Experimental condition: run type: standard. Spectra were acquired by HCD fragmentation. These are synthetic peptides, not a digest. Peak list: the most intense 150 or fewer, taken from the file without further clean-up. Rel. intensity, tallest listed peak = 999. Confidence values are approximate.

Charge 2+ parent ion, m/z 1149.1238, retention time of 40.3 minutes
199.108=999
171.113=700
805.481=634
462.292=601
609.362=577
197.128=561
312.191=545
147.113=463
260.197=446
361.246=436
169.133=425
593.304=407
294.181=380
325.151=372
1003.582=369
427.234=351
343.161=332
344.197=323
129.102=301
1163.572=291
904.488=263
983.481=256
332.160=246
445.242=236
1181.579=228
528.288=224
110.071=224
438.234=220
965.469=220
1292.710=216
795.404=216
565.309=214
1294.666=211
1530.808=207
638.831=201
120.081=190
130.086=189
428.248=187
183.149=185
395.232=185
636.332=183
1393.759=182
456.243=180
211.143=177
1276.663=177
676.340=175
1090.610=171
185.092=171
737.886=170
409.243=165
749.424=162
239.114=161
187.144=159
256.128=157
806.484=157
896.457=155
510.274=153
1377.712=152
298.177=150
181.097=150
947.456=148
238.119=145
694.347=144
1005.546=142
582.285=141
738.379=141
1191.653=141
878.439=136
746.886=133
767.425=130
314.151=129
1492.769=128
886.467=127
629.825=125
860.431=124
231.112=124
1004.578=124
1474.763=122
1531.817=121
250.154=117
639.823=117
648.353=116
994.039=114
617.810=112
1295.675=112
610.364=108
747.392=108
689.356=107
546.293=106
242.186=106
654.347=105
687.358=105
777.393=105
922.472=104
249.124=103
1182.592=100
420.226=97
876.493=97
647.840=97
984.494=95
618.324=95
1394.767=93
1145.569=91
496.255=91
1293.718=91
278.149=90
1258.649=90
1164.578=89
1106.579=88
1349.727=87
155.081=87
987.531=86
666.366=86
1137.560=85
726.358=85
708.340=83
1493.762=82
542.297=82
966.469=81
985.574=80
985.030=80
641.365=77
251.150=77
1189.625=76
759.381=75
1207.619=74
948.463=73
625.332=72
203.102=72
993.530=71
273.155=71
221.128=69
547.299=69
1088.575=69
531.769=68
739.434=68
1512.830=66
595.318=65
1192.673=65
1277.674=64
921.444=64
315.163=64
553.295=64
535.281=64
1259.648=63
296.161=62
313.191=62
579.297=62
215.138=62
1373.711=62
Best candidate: TPLPTGSIHTTTSPTPVFTTLK [99%]
Mods: none; Formula: C104H169N25O33; Monoisotopic mass: 2296.2315 Da; Share of listed intensity explained: 70%; Bonds covered: 17 of 21; Residues whose order the peaks leave open: T1-P2, T5-S7, P14-T15
Assignments: 110.071 imm(H) | 120.081 imm(F) | 129.102 y1-H2O | 130.086 y1-NH3 | 147.113 y1 | 169.133 PV-CO internal | 171.113 a2 | 181.097 b2-H2O | 183.149 PL-CO internal | 185.092 SP internal | 187.144 TL-CO internal | 197.128 PV internal | 199.108 b2 | 203.102 TT internal | 211.143 PL internal | 215.138 TL internal | 221.128 FT-CO internal | 231.112 FT-H2O internal | 238.119 PTG-H2O internal | 239.114 HT internal | 242.186 y2-H2O | 249.124 FT internal | 251.150 IH internal | 256.128 PTG internal | 260.197 y2 | 278.149 PTP-H2O internal | 294.181 b3-H2O | 296.161 PTP internal | 298.177 TPV internal | 312.191 b3 | 343.161 PTGS internal | 344.197 PVF internal | 361.246 y3 | 395.232 PTPV internal | 409.243 b4 | 445.242 TPVF internal | 456.243 PTGSI internal | 462.292 y4 | 542.297 PTPVF internal | 546.293 PVFTT internal | 547.299 PVFTT internal iso1 | 553.295 PLPTGS internal | 593.304 PTGSIH internal | 595.318 b12-H2O²⁺ | 609.362 y5 | 610.364 y5 iso1 | 636.332 b7-H2O | 638.831 b13-H2O²⁺ | 647.840 b13²⁺ | 654.347 b7 | 687.358 b14-H2O²⁺ | 737.886 b15-H2O²⁺ | 739.434 a8 | 746.886 b15²⁺ | 747.392 b15²⁺ iso1 | 749.424 b8-H2O | 767.425 b8 | 795.404 b16²⁺ | 805.481 y7 | 806.484 y7 iso1 | 876.493 a9 | 886.467 b9-H2O | 904.488 b9 | 985.030 y19-NH3²⁺ | 985.574 y9-H2O | 987.531 b10-H2O | 993.530 y19²⁺ | 994.039 y19²⁺ iso1 | 1003.582 y9 | 1004.578 y9 iso1 | 1005.546 b10 | 1088.575 b11-H2O | 1090.610 y10 | 1106.579 b11 | 1189.625 b12-H2O | 1191.653 y11 | 1207.619 b12 | 1276.663 b13-H2O | 1277.674 b13-H2O iso1 | 1292.710 y12 | 1293.718 y12 iso1 | 1294.666 b13 | 1295.675 b13 iso1 | 1373.711 b14-H2O | 1393.759 y13 | 1394.767 y13 iso1 | 1474.763 b15-H2O | 1492.769 b15 | 1493.762 b15 iso1 | 1530.808 y14 | 1531.817 y14 iso1